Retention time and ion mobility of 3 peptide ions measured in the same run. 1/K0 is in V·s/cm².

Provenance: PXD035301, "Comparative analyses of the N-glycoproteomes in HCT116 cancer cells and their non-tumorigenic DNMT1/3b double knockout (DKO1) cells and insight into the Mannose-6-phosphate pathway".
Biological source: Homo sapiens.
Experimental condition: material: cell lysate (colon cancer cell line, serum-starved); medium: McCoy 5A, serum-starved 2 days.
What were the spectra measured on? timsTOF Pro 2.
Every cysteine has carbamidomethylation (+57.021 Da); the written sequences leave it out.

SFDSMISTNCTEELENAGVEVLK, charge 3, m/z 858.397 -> 1/K0 1.025, RT 83.3 min
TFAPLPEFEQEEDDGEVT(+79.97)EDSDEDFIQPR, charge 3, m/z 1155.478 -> 1/K0 1.059, RT 90.2 min
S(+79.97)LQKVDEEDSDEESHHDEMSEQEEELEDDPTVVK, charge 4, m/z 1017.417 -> 1/K0 0.916, RT 48.0 min